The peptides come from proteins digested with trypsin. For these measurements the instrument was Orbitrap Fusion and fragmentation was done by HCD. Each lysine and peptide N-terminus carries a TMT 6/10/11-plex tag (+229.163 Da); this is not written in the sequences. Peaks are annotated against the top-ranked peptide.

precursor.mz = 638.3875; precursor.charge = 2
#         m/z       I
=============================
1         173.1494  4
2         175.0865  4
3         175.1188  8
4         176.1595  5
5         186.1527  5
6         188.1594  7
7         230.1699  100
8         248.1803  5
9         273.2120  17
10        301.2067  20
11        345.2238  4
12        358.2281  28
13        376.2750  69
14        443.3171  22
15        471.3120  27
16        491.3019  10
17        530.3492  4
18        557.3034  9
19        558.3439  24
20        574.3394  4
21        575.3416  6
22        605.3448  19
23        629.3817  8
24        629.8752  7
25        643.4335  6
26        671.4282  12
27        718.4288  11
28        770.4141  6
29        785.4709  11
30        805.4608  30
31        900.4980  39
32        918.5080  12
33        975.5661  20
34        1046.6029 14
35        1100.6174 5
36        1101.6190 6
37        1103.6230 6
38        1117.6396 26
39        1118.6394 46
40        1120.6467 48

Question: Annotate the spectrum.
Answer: y1 +K 376.2750 | y2 +D 491.3019 | y3 +N 605.3448 | y4 +L 718.4288 | y5 +S 805.4608 | y7 +GI 975.5661 | b1 +A 301.2067 | b2 +G 358.2281 | b3 +I 471.3120 | b4 +S 558.3439 | b5 +L 671.4282 | b6 +N 785.4709 | b7 +D 900.4980 | a1 273.2120 | a3 443.3171 | a4 530.3492 | a5 643.4335 | p-H2O++ 629.3817 | p-NH3++ 629.8752 | intact tag 230.1699

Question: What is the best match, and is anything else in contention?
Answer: AGISLNDK (confidence 99%)

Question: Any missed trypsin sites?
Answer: The peptide contains none.